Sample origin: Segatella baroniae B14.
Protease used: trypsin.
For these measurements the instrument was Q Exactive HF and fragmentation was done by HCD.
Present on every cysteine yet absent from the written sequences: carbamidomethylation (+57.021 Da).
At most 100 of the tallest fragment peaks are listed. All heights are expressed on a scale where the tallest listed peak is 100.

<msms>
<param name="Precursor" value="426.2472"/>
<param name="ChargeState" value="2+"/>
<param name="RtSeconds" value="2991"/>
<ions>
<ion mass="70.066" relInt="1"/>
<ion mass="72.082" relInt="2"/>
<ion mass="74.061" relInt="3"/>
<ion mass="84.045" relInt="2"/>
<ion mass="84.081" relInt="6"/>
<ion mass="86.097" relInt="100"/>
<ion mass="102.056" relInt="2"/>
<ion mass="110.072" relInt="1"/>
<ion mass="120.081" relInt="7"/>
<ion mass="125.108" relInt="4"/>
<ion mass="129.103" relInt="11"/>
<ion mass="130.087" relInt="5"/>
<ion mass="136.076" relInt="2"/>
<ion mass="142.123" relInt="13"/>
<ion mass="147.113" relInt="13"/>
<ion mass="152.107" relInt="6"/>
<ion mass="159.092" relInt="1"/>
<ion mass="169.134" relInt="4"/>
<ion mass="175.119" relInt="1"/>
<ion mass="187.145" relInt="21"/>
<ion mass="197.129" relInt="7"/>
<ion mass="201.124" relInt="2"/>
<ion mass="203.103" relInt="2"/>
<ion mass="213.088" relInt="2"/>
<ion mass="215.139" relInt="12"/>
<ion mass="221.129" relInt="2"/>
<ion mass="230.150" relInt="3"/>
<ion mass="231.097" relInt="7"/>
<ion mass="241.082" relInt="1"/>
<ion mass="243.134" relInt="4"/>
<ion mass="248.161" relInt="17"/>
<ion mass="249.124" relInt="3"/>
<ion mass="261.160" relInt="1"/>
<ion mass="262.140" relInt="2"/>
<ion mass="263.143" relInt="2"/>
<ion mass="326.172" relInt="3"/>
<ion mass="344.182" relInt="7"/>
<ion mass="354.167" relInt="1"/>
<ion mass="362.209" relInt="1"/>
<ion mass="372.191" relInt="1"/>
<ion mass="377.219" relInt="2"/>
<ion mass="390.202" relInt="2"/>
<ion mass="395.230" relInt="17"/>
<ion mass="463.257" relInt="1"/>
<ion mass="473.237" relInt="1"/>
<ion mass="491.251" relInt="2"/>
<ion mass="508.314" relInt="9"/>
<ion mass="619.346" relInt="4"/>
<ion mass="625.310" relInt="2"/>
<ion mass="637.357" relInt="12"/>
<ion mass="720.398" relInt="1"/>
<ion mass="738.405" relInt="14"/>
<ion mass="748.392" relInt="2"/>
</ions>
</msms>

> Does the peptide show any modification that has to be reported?
No, nothing to report.

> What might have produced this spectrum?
{"LTEIFTK": "very high"}

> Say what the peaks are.
imm(L/I) (86.097), a2 (187.145), y2 (248.161), y3 (395.230), y6 (738.405), y1 (147.113), b2 (215.139), y5 (637.357), y1-18 (129.103), y4 (508.314), internal-TE (231.097), imm(F) (120.081), b2-18 (197.129), b3 (344.182), imm(K-17) (84.081), y1-17 (130.087), internal-EI (243.134), y5-18 (619.346), y2-18 (230.150), imm(T) (74.061), b3-18 (326.172), internal-FT (249.124), internal-TE-28 (203.103), internal-TEIF (491.251), imm(E) (102.056), y3-18 (377.219), internal-TE-18 (213.088), imm(E-18) (84.045), internal-EIF (390.202), internal-FT-28 (221.129), internal-IF (261.160), y6-18 (720.398), internal-EIF-18 (372.191), internal-IFT (362.209)

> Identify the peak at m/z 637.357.
m/z 637.357 is labelled y5, which refers to the last 5 residues (EIFTK), charge 1+.

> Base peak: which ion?
The peak at m/z 86.097 is the ion imm(L/I), which here means the immonium ion of leucine or isoleucine.

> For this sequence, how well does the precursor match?
Calculated m/z 426.2473 implies an error of -0.2 ppm.

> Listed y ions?
y1, y2, y3, y4, y5 and y6.